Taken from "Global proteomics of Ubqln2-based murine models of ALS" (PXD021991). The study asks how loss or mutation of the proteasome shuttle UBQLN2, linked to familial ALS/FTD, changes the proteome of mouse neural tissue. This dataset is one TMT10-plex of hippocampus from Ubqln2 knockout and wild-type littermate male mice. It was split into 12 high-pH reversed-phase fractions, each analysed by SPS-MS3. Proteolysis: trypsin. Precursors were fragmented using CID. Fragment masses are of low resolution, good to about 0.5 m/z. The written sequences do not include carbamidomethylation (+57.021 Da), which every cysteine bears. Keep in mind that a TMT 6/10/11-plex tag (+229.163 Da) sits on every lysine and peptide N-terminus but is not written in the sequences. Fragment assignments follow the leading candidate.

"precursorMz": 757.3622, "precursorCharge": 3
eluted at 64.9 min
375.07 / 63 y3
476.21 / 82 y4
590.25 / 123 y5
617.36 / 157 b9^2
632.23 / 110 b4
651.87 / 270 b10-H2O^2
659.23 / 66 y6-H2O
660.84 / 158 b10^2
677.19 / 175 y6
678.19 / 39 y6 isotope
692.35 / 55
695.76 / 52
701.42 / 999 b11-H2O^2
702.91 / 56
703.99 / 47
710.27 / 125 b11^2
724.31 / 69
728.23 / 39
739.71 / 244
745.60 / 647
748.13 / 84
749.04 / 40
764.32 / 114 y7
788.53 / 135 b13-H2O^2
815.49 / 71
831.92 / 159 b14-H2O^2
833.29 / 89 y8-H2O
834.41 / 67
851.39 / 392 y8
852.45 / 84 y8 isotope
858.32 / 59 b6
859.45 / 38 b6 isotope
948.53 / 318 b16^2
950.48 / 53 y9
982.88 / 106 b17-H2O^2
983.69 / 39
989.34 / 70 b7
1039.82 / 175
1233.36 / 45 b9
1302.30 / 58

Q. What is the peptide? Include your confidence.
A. TAETPEMDESVSSSNTSLR
How sure: 99%
Could also be: nothing close

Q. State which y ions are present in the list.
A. y3, y4, y5, y6, y7, y8 and y9.

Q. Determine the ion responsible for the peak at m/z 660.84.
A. m/z 660.84, ion b10^2, the first 10 residues (TAETPEMDES), charge 2+.